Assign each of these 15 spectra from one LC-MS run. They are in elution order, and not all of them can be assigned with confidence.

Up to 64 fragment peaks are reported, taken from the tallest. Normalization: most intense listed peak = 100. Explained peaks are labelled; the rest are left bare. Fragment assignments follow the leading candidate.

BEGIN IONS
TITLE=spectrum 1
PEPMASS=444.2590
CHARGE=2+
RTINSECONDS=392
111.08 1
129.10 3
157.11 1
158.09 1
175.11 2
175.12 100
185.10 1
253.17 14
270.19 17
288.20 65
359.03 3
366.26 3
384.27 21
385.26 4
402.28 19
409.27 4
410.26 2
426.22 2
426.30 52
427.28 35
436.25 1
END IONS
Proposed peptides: unknown

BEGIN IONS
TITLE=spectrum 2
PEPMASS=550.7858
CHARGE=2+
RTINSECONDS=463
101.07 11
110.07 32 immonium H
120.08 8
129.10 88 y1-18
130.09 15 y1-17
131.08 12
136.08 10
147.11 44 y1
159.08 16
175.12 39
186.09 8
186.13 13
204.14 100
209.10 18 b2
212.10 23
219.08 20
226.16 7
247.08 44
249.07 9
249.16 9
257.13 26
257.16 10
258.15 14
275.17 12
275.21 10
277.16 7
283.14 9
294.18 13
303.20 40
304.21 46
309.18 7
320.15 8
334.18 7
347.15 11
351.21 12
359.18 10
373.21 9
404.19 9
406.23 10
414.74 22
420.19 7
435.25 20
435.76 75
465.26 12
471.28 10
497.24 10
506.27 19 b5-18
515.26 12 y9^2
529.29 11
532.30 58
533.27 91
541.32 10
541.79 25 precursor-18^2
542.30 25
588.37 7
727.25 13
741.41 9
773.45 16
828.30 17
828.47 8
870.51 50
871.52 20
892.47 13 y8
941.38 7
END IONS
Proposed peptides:
1. AHTITEEATK, probability 0.35
2. anything else, probability 0.65

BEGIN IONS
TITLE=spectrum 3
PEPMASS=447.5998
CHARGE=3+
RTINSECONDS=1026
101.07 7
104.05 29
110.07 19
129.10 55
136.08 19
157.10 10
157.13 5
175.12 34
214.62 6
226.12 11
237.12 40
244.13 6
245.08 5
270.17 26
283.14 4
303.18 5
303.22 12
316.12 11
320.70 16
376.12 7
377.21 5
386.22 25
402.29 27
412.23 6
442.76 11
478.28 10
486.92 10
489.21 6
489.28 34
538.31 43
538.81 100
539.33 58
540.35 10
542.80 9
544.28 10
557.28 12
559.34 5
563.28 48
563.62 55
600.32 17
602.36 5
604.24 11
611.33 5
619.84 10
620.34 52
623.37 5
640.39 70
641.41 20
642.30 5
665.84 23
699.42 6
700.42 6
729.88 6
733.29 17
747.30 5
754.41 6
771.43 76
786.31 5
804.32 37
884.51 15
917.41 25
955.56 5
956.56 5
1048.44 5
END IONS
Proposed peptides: no peptide assigned

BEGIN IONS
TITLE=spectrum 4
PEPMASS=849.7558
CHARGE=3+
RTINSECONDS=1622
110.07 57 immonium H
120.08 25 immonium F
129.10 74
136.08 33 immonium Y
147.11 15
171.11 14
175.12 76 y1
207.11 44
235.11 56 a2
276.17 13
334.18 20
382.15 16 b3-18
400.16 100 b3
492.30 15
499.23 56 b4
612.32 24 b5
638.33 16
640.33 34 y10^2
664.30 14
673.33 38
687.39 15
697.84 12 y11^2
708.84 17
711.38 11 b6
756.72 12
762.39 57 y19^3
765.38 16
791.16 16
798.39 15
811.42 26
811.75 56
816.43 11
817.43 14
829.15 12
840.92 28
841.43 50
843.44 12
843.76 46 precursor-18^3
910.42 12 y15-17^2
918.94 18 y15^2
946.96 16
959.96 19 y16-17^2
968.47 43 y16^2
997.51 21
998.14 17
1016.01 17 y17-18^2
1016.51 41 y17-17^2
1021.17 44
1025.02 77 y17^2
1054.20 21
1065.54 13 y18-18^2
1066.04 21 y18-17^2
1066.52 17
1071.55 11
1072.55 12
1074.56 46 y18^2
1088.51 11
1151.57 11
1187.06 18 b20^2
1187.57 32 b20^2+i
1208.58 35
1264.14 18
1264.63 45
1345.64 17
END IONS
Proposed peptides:
1. DFHVIVNQAEDRAEEQTAYRR, probability 0.90
Mass error: +7.6 ppm

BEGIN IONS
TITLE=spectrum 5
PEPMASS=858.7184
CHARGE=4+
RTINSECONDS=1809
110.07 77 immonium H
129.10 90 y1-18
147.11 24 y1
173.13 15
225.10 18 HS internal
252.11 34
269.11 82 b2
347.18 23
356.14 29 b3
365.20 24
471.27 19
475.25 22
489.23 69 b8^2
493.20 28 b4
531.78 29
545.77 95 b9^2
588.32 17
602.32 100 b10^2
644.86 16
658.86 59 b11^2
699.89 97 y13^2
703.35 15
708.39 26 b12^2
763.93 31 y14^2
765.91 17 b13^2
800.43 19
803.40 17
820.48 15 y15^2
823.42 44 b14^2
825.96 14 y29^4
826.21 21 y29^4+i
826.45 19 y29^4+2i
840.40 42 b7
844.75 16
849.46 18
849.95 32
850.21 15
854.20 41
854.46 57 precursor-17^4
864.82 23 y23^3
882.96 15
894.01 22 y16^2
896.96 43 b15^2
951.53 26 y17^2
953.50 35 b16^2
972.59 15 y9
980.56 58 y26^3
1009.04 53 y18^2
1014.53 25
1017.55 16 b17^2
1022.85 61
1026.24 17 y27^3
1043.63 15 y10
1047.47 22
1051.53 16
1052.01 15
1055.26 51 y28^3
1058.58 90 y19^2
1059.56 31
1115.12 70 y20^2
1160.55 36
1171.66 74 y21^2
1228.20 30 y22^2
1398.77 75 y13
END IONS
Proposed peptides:
1. MHSHPLHHLLIVDDFLKPEEAGTLRVEGIK, probability 0.50
2. MHSHPLHHLLIVDDFLKPEEAGTLRVDAIK, probability 0.45
Another sequence also explains some of the peaks.
Probably co-isolated: HNLPYIATDSTFGNRDAINWKDVTEVPAQR (4+), giving 252.11 -> b2, 365.20 -> b3, 471.27 -> y4, 800.43 -> y7, 1014.53 -> y9

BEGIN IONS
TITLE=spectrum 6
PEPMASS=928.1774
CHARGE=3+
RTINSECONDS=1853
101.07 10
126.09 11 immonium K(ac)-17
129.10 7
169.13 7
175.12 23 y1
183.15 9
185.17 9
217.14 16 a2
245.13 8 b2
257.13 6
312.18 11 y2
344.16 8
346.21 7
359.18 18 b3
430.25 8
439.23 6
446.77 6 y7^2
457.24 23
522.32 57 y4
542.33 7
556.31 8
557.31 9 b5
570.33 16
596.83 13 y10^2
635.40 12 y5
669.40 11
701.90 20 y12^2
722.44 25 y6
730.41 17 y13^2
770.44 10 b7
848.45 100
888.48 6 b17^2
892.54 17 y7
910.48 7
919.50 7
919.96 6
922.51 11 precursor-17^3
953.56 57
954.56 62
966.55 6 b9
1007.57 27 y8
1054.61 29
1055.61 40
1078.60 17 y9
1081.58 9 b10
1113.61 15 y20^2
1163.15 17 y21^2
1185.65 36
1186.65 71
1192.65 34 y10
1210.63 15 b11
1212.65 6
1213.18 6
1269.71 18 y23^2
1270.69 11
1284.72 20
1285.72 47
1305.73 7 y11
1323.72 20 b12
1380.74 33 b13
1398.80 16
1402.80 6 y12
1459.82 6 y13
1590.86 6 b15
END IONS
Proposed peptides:
1. IMNVVGRPVDELGPINADK[Acetyl]SLPIHR, probability 0.99
Mass error: +5.2 ppm
Probably co-isolated: LSQQLVMTPQLQQAIR (2+), giving 457.24 -> b4, 570.33 -> b5, 669.40 -> b6, 953.56 -> y8, 1054.61 -> y9, 1185.65 -> y10, 1284.72 -> y11

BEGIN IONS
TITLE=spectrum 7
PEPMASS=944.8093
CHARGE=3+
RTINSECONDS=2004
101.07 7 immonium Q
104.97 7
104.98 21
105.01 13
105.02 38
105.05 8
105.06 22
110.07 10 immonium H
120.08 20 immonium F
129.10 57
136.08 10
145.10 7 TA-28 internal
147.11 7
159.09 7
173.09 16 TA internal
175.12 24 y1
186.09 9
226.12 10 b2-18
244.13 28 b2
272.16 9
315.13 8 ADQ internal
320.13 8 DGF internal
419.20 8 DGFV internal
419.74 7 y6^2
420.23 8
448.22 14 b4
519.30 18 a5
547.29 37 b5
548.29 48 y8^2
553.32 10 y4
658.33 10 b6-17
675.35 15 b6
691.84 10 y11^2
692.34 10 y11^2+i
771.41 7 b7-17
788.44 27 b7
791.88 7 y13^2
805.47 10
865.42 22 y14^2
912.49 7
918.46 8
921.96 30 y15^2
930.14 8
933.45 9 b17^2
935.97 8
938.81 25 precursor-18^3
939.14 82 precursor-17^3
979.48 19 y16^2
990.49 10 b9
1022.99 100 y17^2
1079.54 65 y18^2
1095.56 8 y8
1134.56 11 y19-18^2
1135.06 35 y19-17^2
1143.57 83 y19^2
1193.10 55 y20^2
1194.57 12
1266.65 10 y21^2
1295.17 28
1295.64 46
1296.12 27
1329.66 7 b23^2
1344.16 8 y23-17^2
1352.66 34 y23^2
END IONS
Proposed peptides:
1. KDGFVQISDIFAETADQEREHAK[Acetyl]R, probability 0.99
Mass error: +7.8 ppm

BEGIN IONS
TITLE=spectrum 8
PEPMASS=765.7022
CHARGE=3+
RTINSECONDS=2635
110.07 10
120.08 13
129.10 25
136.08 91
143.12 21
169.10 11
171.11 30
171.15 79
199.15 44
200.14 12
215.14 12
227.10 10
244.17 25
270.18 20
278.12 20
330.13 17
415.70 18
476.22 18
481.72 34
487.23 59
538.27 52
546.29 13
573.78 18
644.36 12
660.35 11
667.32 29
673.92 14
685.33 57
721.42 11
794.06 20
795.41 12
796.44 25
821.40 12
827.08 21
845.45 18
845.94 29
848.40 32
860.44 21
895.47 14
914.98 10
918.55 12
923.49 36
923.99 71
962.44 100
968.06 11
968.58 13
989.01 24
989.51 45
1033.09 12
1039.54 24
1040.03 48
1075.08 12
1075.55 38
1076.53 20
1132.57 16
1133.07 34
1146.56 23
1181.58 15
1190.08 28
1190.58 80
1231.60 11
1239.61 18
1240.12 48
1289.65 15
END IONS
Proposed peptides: no reliable match

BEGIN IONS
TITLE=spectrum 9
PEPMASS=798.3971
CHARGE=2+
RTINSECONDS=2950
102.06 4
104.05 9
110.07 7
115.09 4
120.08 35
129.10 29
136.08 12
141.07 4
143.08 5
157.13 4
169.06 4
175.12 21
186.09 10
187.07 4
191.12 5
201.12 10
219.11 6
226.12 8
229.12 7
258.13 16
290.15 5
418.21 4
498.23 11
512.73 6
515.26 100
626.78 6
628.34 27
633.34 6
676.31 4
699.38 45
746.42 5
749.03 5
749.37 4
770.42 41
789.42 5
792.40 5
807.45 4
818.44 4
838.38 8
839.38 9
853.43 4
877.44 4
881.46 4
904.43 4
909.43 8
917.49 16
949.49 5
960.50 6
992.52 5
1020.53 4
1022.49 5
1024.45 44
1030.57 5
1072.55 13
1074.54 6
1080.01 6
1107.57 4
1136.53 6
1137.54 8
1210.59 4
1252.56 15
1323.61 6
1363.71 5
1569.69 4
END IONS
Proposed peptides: unidentified
Several fragments fit a peptide of similar m/z: ANYDRFAADIDAMDKKFADLFAALPQDR (4+), giving 175.12 -> y1, 186.09 -> b2, 515.26 -> y4, 628.34 -> y5, 699.38 -> y6, 770.42 -> y7, 838.38 -> b7, 909.43 -> b8, 917.49 -> y8, 1024.45 -> b9, 1030.57 -> y9, 1137.54 -> b10, 1252.56 -> b11

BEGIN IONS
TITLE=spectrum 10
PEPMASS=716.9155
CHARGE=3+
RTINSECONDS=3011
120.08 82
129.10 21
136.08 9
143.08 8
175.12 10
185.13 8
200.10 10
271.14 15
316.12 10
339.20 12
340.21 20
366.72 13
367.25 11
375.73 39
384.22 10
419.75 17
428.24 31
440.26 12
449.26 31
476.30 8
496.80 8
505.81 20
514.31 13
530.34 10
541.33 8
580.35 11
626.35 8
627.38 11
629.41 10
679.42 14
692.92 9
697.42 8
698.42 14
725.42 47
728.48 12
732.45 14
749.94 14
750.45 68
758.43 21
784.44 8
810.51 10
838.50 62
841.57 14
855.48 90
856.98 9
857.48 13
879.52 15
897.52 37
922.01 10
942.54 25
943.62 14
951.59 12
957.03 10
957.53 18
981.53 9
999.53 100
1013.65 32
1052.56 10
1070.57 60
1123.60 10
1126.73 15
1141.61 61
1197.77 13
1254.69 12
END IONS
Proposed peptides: none found
Several fragments fit a peptide of similar m/z: QAAIPVVAFIAAGSPPMILER (3+), giving 175.12 -> y1, 200.10 -> b2, 271.14 -> b3, 384.22 -> b4, 580.35 -> b6, 679.42 -> b7, 750.45 -> b8, 758.43 -> y6, 855.48 -> y7, 897.52 -> b9, 999.53 -> y9, 1070.57 -> y10, 1141.61 -> y11, 1254.69 -> y12

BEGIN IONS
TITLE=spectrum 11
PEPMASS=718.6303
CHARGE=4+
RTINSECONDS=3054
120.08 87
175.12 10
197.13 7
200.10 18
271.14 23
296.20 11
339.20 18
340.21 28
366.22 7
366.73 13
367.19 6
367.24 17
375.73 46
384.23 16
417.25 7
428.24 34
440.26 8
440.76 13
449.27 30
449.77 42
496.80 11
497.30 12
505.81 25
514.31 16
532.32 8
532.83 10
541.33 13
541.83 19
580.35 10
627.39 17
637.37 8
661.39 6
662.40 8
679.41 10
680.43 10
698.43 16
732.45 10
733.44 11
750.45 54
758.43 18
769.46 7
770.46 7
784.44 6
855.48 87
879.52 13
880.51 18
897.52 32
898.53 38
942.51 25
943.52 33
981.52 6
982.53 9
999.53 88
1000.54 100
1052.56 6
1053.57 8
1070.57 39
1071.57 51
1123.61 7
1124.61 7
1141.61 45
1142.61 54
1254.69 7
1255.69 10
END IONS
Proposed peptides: no peptide assigned
Several fragments fit a peptide of similar m/z: QAAIPVVAFIAAGSPPMILER (3+), giving 175.12 -> y1, 200.10 -> b2, 271.14 -> b3, 384.23 -> b4, 417.25 -> y3, 679.41 -> b7, 750.45 -> b8, 758.43 -> y6, 855.48 -> y7, 897.52 -> b9, 942.51 -> y8, 999.53 -> y9, 1070.57 -> y10, 1141.61 -> y11, 1254.69 -> y12

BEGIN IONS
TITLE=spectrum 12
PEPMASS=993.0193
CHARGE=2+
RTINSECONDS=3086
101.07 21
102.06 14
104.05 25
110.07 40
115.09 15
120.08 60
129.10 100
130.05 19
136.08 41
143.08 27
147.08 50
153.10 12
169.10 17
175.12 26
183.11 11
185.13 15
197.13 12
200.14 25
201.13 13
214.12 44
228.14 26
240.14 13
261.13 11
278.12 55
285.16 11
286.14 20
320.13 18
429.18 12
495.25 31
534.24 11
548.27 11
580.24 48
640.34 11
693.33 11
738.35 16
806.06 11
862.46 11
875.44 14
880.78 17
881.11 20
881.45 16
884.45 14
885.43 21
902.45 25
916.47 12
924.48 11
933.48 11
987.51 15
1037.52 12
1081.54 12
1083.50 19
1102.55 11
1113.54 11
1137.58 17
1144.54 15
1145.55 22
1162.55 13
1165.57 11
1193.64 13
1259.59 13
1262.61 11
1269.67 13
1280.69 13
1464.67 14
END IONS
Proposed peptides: unassigned

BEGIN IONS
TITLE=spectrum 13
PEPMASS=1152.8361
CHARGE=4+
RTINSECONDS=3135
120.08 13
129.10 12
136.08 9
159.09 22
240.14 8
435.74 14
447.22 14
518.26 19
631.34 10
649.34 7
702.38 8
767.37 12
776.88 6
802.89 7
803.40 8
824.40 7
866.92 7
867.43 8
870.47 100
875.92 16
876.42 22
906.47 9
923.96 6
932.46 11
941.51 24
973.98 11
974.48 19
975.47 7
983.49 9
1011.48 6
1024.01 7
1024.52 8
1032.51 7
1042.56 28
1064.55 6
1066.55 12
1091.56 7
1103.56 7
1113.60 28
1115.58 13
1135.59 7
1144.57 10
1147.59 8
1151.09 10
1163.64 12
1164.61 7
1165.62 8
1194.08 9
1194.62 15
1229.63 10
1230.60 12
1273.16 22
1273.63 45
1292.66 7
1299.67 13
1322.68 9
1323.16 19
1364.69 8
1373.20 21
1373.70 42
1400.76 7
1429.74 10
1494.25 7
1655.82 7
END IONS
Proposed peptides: unassigned

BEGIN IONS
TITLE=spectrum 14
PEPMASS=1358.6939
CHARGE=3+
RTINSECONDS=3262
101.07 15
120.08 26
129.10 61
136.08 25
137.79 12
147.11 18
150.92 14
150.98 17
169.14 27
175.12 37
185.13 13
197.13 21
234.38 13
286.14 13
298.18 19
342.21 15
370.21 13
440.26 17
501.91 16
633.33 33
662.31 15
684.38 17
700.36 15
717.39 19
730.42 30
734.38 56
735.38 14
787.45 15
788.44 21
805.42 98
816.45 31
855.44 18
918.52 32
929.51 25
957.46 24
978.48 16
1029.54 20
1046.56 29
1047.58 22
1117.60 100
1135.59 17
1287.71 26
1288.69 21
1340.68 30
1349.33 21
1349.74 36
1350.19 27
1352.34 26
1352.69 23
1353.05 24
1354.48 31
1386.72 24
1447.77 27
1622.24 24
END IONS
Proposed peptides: unknown

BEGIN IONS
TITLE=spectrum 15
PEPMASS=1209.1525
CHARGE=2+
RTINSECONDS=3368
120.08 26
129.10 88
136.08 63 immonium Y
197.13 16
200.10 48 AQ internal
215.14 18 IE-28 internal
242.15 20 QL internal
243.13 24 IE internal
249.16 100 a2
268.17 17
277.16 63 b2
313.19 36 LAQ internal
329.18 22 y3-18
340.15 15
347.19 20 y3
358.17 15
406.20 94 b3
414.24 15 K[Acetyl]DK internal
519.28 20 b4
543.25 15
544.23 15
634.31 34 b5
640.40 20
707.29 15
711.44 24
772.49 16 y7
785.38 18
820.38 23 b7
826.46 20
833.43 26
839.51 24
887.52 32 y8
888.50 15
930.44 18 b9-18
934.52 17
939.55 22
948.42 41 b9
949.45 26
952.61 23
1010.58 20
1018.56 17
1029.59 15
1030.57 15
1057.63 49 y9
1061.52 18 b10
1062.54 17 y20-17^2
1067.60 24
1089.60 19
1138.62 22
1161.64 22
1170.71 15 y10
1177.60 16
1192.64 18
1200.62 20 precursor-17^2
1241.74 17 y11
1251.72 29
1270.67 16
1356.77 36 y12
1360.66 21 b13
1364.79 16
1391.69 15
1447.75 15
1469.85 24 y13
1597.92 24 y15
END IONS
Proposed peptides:
1. YIELDGEGAIDAIK[Acetyl]DKLLAQLS, probability 0.99
Mass error: +6.9 ppm

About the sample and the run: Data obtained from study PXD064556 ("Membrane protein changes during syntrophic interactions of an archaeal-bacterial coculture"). Species in the dataset: Nitratidesulfovibrio vulgaris str. Hildenborough and Methanococcus maripaludis S2. Sample conditions: material: whole cells; medium: CCMA medium, anaerobic, 37 °C; time: stationary phase. For digestion, trypsin was used. Setup: Orbitrap Exploris 480, HCD.